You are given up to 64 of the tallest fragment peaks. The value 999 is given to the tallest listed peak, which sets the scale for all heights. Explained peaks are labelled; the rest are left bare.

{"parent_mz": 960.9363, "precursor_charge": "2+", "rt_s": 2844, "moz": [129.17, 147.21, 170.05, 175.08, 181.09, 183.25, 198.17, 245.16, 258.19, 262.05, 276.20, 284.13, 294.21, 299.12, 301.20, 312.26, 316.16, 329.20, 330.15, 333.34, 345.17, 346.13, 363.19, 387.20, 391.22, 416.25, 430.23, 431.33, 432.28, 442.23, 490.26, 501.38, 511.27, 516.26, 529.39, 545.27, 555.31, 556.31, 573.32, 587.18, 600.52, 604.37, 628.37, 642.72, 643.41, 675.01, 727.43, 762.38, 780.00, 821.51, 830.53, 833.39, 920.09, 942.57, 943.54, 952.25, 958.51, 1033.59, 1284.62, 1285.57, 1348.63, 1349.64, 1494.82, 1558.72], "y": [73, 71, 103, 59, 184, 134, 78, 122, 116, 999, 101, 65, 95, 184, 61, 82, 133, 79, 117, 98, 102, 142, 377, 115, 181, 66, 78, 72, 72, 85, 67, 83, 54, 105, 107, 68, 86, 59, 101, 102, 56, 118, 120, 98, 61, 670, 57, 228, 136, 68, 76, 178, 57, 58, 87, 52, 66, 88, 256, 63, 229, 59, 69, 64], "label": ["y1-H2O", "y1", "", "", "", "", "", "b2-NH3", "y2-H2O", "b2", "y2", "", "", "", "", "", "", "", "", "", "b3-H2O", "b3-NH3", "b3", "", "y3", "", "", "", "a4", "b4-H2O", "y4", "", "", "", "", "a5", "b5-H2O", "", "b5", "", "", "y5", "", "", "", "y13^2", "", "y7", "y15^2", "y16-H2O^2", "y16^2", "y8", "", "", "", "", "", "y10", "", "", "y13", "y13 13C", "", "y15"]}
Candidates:
  NM(+15.99)TPLPAM(+15.99)AEASANVDEK, near certain
Modifications: oxidation on M2 and oxidation on M8 | Molecular formula: C78H129N21O31S2 | Calculated mass: 1919.8605 Da | Precursor mass error: -1.3 ppm | Intensity explained: 58% | Neutral mass: 1919.858 Da

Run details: Sample conditions: organism: Salmonella enterica serovar Typhimurium; material: cells; medium: M9CA medium with glucose. Protein cleavage by trypsin. Which instrument? Orbitrap Fusion Lumos. MS2 resolution: low (0.5 m/z tolerance).